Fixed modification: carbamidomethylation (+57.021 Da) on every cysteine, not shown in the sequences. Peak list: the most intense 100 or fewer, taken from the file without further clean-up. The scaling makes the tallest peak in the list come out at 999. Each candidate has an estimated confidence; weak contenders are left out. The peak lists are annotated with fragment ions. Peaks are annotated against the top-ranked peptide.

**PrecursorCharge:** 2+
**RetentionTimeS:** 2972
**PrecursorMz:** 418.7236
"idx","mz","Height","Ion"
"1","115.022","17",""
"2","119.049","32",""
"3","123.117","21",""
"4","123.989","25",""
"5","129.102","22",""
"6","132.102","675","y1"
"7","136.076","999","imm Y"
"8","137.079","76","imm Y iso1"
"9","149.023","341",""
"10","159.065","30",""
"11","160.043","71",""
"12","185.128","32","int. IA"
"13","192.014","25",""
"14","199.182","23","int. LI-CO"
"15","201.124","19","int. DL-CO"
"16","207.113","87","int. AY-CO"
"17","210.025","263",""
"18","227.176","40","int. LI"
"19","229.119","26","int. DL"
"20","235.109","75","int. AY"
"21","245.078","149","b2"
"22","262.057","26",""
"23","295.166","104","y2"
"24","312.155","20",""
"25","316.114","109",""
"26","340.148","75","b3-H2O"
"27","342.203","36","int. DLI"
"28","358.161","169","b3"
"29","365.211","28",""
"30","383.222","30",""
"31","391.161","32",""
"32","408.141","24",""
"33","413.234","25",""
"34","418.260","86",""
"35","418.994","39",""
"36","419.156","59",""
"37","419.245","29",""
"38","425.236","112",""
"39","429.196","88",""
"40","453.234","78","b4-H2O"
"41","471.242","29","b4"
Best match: EDLIAYL
Confidence: high, 95%
Formula: C39H61N7O13
Precursor mass error: -0.1 ppm
Intensity explained: 63%
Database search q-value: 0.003

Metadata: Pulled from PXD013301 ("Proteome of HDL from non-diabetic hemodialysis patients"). The specimen is from Homo sapiens. Peptides were produced with trypsin as the protease. MS instrument: Q Exactive.